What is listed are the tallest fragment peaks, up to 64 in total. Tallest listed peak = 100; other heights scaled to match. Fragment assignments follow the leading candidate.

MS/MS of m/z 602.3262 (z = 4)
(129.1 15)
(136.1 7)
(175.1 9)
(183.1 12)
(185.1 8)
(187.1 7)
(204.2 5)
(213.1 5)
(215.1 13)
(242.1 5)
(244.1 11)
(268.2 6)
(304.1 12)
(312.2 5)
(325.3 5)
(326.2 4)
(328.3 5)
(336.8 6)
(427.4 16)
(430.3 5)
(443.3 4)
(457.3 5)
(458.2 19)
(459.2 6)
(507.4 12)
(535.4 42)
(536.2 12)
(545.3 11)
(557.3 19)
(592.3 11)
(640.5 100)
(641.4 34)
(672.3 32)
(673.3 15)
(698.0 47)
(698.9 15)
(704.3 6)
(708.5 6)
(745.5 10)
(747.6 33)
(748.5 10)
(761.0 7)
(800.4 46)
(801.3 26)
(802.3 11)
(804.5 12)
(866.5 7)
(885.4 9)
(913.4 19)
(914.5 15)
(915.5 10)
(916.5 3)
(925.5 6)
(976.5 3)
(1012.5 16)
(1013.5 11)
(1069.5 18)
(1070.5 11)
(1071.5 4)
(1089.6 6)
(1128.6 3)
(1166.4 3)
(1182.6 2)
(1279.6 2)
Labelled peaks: y1 +R at 175.1, y2 +E at 304.1, y6 at 745.5, y8 +GL at 915.5, y10 +GP at 1069.5, y10 2+ at 535.4, y11 +L at 1182.6, y11 2+ at 592.3, y12 +P at 1279.6, y12 2+ at 640.5, y12 3+ at 427.4, y14 2+ +VD at 747.6, y17 2+ +DQL at 925.5, b4 at 458.2, b5 +V at 557.3, b6 +D at 672.3, b6 2+ at 336.8, b7 +Q at 800.4, b8 +L at 913.4, b8 2+ at 457.3, a1 at 129.1, a8 at 885.4, y13 2+ or b13 2+ at 698.0, y9 or b9 at 1012.5, b4 M+1 at 459.2, b6 M+1 at 673.3, b7 M+1 at 801.3, y10 M+1 at 1070.5
Assignment: RMGLVDQLVDPLGPGLKSPEER, very high
Modifications: none
Chemical formula: C104H176N30O33S
Theoretical neutral mass: 2405.2737 Da
Precursor mass error: +0.8 ppm
Measured neutral mass: 2405.276 Da
Residues the ladder does not order: R1-L4, V9-D10, G13-P14, G15-L16, K17-E20

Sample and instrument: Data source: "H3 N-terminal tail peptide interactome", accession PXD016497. The sample was taken from Xenopus laevis. The sample: material: egg extract; extract: biotinylated H3.3 N-terminal tail peptide pull-down, streptavidin beads. The protease here was trypsin. Spectra from Orbitrap Fusion, fragmentation method HCD. Expect fragment mass errors of up to 0.5 m/z.